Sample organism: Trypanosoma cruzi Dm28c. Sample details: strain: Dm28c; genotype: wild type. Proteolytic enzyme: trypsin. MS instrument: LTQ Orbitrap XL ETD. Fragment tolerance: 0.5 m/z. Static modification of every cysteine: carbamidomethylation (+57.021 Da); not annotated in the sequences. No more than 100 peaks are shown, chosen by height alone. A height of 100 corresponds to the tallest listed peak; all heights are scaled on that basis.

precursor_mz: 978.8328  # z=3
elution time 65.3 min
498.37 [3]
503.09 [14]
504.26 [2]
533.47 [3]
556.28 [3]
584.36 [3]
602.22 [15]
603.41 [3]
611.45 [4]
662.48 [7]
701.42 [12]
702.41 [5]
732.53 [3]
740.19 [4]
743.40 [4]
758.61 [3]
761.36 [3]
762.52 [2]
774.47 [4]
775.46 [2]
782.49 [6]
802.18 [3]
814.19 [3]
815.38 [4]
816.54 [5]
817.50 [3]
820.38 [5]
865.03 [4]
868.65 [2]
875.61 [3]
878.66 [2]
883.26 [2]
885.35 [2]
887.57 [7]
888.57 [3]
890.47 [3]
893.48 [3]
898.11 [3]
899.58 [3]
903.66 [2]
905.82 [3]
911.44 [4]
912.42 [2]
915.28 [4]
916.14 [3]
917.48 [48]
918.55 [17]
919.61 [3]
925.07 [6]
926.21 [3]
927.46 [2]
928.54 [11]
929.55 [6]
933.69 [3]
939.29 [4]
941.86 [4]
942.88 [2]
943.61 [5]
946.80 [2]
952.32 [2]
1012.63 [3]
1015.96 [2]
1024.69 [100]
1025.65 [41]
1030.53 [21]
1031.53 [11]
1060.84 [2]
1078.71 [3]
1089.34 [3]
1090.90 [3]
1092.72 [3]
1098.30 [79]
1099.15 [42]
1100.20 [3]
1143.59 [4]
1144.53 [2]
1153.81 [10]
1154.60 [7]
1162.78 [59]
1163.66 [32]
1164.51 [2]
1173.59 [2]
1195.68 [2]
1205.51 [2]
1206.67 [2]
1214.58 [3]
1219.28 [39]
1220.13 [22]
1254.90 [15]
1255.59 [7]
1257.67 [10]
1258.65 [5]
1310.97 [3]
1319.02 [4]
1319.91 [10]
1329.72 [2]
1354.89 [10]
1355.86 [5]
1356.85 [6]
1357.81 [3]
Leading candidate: LLAEALEFPNSSVTIDRFDDNELVAR, 0.99
PTMs: none
Calculated mass: 2933.4771 Da
Precursor error: -0.2 ppm
Matched intensity: 40%
Backbone bonds with an ion: 8 of 25
Precursor neutral mass: 2933.477 Da
Residues whose order the peaks leave open: A3-E4, P9-D19, N21-R26
Assigned peaks:
498.37	b5
611.45	b6
701.42	y6
702.41	y6 isotope
816.54	y7
817.50	y7 isotope
887.57	b8
888.57	b8 isotope
1024.69	y18++
1098.30	y19++
1153.81	y20-H2O++
1162.78	y20++
1219.28	y21++
1254.90	y22++
1354.89	y24++